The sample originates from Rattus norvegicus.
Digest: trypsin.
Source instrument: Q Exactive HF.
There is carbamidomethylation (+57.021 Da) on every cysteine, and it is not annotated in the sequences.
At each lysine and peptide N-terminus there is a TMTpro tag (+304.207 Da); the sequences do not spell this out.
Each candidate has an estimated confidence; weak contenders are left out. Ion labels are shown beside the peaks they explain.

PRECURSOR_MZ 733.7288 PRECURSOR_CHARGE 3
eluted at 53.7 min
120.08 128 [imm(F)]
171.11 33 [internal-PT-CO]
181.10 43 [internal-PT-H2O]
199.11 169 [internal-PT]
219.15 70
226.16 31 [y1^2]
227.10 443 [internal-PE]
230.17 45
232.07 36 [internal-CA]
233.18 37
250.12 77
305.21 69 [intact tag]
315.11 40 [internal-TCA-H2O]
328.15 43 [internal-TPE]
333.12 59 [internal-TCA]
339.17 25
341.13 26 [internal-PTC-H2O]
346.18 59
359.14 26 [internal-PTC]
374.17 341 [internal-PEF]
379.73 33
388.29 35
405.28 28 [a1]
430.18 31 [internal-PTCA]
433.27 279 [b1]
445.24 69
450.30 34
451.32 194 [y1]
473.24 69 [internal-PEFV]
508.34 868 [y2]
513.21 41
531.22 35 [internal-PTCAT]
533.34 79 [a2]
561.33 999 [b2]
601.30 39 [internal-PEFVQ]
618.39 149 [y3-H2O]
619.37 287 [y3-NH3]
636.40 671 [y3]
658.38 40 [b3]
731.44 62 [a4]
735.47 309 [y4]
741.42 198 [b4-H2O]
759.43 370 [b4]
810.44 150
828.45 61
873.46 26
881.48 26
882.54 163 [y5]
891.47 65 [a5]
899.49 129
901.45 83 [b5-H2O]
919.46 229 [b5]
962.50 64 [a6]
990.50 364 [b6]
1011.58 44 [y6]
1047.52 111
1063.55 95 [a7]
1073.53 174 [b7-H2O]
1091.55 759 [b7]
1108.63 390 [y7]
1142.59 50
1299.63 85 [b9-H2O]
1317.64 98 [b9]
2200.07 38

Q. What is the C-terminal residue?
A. K (lysine).

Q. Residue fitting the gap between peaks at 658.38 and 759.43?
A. Gap: 101.05 | Match: threonine (T) | Residue mass: 101.05

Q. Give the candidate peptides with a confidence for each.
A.
- QQPTCATPEFVQGK | secure, 99%